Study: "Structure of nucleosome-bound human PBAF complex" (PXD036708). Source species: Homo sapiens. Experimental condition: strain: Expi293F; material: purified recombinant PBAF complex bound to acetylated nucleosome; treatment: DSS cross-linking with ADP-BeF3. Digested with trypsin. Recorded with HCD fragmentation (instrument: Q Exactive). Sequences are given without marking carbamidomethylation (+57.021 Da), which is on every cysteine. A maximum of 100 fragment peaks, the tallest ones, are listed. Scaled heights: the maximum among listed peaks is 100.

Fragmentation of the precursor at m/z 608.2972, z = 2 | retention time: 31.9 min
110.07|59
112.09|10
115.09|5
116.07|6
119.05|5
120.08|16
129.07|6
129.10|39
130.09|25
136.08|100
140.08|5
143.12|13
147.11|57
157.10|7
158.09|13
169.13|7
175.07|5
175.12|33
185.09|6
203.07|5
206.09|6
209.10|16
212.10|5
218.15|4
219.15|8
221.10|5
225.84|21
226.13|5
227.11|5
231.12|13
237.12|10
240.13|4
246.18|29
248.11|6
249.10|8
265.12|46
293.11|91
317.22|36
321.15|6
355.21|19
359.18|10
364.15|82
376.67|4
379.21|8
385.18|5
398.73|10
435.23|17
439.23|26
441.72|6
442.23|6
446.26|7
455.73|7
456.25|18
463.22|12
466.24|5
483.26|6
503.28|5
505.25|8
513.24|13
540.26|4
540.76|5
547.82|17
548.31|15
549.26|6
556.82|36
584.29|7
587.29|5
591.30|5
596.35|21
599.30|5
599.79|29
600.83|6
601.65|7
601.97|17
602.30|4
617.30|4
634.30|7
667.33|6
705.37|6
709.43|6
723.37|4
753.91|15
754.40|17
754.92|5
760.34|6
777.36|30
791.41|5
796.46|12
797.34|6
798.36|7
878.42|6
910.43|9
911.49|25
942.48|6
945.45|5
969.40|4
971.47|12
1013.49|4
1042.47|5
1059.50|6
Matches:
  RNFMIDTYR: very likely, 85%
  something unlisted: long shot, 15%
Chemical formula: C53H82N16O15S | Calculated monoisotopic mass: 1214.5866 Da | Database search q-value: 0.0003 | Observed mass: 1214.580 Da | Stretches of unproven order: F3-M4, I5-D6
Peak identities:
R-NH3 immonium 112.09
F immonium 120.08
Y immonium 136.08
y(1)-NH3 158.09
y(1) 175.12
y(2)-NH3 321.15
y(3) 439.23
b(4) 549.26
precursor-NH3^2 599.79
b(6)-NH3 760.34
b(6) 777.36
b(7) 878.42
y(7) 945.45
y(8) 1059.50